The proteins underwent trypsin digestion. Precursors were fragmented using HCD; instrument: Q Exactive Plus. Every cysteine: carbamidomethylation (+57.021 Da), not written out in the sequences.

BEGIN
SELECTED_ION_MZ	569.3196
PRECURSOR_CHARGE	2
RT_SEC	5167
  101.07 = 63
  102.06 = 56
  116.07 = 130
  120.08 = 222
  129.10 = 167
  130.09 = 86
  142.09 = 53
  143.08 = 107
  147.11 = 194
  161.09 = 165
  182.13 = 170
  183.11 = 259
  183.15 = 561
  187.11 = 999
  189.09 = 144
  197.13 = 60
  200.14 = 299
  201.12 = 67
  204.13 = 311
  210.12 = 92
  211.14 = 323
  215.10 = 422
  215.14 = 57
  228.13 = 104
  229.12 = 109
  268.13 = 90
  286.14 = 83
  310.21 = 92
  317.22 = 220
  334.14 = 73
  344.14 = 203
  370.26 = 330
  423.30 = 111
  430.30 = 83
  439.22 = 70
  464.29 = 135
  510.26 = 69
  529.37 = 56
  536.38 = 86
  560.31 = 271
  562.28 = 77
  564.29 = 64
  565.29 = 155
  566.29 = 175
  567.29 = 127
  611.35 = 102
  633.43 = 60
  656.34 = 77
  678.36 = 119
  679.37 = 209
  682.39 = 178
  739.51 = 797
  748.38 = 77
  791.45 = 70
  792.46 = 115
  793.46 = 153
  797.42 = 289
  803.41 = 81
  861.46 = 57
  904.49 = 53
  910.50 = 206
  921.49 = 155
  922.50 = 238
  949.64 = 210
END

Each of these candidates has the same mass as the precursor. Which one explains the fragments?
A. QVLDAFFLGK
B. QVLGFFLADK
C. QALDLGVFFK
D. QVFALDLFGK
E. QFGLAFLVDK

Candidate A.

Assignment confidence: almost certain, 99%
Ions assigned: 101.07 -> a1; 120.08 -> imm F; 129.10 -> y1-H2O; 130.09 -> y1-NH3; 147.11 -> y1; 187.11 -> y2-NH3; 200.14 -> a2; 204.13 -> y2; 210.12 -> b2-H2O; 228.13 -> b2; 317.22 -> y3; 334.14 -> DAF internal; 439.22 -> b4-NH3; 464.29 -> y4; 510.26 -> b5-NH3; 560.31 -> prec-H2O^2; 611.35 -> y5; 656.34 -> b6-H2O; 682.39 -> y6; 797.42 -> y7; 803.41 -> b7-H2O; 910.50 -> y8
Apparently also in the isolation window: STPLPIVLLGK (2+, m/z 569.37): 189.09 -> b2; 286.14 -> b3; 430.30 -> y4; 529.37 -> y5; 739.51 -> y7; 949.64 -> y9